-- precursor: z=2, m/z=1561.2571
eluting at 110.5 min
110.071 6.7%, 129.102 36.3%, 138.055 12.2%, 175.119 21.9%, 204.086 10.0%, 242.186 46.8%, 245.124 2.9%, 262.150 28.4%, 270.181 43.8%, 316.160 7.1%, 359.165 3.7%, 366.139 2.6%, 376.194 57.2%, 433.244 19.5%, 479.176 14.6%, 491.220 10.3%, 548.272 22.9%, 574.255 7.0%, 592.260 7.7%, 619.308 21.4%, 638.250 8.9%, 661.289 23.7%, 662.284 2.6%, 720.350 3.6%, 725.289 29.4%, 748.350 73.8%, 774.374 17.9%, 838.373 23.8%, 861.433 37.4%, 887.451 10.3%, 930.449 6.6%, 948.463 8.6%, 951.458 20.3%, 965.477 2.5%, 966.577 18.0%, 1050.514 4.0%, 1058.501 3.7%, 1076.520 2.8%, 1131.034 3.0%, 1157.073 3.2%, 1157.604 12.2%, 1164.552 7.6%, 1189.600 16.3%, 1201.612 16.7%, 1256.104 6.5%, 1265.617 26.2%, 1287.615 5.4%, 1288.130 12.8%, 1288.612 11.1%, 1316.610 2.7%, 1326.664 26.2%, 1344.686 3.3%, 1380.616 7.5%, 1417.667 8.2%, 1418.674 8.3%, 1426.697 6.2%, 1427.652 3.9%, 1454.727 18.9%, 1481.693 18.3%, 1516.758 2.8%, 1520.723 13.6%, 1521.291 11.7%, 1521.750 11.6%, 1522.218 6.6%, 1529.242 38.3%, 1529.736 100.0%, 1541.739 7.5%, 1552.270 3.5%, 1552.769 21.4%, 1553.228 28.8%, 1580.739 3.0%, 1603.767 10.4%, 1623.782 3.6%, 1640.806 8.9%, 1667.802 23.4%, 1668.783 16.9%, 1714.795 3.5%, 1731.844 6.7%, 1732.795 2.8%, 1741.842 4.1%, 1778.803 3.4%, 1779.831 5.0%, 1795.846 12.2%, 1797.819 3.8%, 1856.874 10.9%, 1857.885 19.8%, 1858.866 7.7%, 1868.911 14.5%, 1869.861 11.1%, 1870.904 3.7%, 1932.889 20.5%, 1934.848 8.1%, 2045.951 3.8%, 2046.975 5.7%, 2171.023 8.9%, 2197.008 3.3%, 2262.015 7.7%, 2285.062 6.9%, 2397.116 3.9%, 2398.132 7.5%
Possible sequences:
1) (cam)-VLYDAEISQIHQSVTDTNVILSM(ox)DNSR [moderate]
Fragment assignments: 748.350 [b6], 376.194 [y3], 242.186 [a2], 270.181 [b2], 861.433 [b7], 129.102 [a1], 725.289 [y6], 262.150 [y2], 1265.617 [y11], 1326.664 [b11], 838.373 [y7], 661.289 [y6-CH4SO], 1667.802 [y15], 548.272 [b4], 175.119 [y1], 619.308 [b5], 1552.769 [precursor-NH3 2+], 1932.889 [y17], 951.458 [y8], 1857.885 [b16 iso1], 433.244 [b3], 1454.727 [b12], 1481.693 [y13], 774.374 [y7-CH4SO], 1201.612 [y11-CH4SO], 1189.600 [b10], 479.176 [internal YDAE], 1868.911 [y17-CH4SO], 1795.846 [y16], 1856.874 [b16], 887.451 [y8-CH4SO], 491.220 [y4], 2171.023 [b19], 638.250 [y5], 1640.806 [b14], 948.463 [b8], 1417.667 [y25-H2O 2+], 1164.552 [y10], 1380.616 [y12], 1541.739 [b13], 574.255 [y5-CH4SO], 110.071 [imm(H)], 1731.844 [y16-CH4SO], 930.449 [b8-H2O], 1426.697 [y25 2+], 1287.615 [y23 2+], 1741.842 [b15], 1050.514 [y9], 2045.951 [y18], 1058.501 [b9-H2O], 359.165 [y3-NH3], 1623.782 [b14-NH3], 720.350 [a6], 1552.270 [precursor-H2O 2+], 1778.803 [y16-NH3], 1131.034 [y20 2+], 1580.739 [y14], 245.124 [y2-NH3], 1076.520 [b9], 1516.758 [y14-CH4SO]

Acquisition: The material is from Homo sapiens. The proteins had been digested by trypsin. Acquisition details: instrument Q Exactive, fragmentation HCD.